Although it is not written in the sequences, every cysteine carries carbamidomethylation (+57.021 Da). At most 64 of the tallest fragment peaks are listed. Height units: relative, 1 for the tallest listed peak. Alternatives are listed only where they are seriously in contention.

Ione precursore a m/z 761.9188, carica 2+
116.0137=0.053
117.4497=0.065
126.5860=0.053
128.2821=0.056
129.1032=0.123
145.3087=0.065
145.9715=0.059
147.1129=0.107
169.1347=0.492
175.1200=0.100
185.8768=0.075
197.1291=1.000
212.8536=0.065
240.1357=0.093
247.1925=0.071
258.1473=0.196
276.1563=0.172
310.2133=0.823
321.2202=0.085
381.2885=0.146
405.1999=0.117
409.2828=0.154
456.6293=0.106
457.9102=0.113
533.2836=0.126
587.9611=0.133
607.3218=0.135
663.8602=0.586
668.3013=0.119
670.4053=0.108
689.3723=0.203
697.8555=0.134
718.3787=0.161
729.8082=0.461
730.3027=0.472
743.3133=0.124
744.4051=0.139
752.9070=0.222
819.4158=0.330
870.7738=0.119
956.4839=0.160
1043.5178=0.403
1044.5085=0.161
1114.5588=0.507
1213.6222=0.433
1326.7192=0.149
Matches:
- PVIVASHTANKEEK (99%)
Mods: none
Matched intensity: 66%
Bond coverage: 10 of 13
Protein match: Coatomer subunit beta' (COPB2, P35606)
Location: 862-875
Organism: Homo sapiens
Precursor neutral mass: 1521.823 Da
Identified fragments: 147.1129 (y1), 276.1563 (y2), 405.1999 (y3), 718.3787 (y6), 819.4158 (y7), 956.4839 (y8), 1043.5178 (y9), 1114.5588 (y10), 1213.6222 (y11), 607.3218 (y11++), 1326.7192 (y12), 663.8602 (y12++), 197.1291 (b2), 310.2133 (b3), 409.2828 (b4), 129.1032 (y1-H2O), 258.1473 (y2-H2O), 169.1347 (a2), 381.2885 (a4), 752.9070 (prec-H2O++)

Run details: The sample material stems from Homo sapiens. Fragmentation | HCD.